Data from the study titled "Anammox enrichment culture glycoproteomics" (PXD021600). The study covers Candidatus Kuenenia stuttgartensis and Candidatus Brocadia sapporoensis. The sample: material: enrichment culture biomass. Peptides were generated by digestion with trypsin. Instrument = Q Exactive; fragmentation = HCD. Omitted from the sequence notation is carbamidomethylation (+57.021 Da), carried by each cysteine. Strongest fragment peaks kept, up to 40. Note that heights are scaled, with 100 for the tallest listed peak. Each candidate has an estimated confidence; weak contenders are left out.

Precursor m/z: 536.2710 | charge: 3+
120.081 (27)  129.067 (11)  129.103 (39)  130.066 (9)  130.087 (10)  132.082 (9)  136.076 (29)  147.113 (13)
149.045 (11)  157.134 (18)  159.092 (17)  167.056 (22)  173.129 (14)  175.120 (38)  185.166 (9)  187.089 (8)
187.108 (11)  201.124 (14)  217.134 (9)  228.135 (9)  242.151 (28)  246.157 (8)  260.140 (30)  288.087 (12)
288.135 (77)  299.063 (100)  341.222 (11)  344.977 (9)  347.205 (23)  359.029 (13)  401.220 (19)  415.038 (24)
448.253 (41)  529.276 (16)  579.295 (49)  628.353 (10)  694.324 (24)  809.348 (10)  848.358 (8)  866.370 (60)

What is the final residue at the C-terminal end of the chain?
That is arginine (R).

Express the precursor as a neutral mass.
From (m/z − 1.00728) × 3 we get 1605.791 Da.

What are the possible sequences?
1. TWIQVIGN(deam)DMTTAR [99%]

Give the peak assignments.
159.092	imm(W)
175.120	y(1)
228.135	int. QV
242.151	int. IQ
246.157	y(2)
260.140	a(2)
288.135	b(2)
341.222	int. IQV
347.205	y(3)
401.220	b(3)
448.253	y(4)
529.276	b(4)
579.295	y(5)
628.353	b(5)
694.324	y(6)
809.348	y(7)
848.358	y(8)-18
866.370	y(8)

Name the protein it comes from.
S-layer protein (KSMBR1_1301, A0A2C9CDZ7, Kuenenia stuttgartiensis), residues 801 to 814; the same sequence is also encoded elsewhere (other genes: 1).